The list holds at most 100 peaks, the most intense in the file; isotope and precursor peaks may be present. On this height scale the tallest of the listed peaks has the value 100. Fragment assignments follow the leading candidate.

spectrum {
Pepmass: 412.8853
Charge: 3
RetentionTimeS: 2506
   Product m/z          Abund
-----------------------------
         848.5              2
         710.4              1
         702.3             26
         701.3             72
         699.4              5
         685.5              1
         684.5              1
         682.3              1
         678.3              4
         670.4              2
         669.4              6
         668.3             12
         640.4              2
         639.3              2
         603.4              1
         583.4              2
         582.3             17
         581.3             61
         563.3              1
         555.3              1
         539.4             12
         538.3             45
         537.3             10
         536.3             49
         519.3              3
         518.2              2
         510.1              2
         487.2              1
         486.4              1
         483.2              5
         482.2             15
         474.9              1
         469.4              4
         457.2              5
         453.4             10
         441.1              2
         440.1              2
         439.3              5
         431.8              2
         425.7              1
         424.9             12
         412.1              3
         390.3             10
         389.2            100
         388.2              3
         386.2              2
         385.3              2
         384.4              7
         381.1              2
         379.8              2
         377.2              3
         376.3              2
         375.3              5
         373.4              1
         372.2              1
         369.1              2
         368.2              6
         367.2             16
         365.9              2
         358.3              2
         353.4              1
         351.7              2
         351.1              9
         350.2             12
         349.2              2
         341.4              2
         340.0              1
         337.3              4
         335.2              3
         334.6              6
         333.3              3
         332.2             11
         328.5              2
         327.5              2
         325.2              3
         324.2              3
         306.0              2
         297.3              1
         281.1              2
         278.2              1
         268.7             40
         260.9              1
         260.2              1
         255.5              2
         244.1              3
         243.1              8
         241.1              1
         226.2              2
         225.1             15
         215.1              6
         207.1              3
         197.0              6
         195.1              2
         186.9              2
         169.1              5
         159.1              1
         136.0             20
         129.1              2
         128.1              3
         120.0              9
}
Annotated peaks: imm F (120.0), imm Y (136.0), y4 2+ (195.1), y5 2+ (268.7), y3 (332.2), y6 2+ (350.2), b3 (375.3), b3 13C (376.3), y4 (389.2), y4 13C (390.3), b6 2+ (424.9), b7 2+ (453.4), b8 2+ (482.2), y5-NH3 (519.3), y5 (536.3), y5 13C (537.3), b4 (538.3), b4 13C (539.4), y6 (699.4), b5 (701.3), b5 13C (702.3), b6 (848.5)
Assignment: KFVYYFGGQK
ID confidence: firm
Bonds covered: 6 of 9
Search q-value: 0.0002
Taxon: Trypanosoma cruzi

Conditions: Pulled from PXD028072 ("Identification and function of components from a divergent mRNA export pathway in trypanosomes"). Organism of origin: Trypanosoma cruzi Dm28c. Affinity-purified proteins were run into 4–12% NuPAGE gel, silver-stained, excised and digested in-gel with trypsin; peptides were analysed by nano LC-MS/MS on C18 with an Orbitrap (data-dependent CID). Recorded for this sample: strain: Dm28c; genotype: wild type. For digestion, trypsin was used. The spectra were recorded on LTQ Orbitrap XL ETD. Fragments were measured at unit resolution, so match them within 0.5 m/z.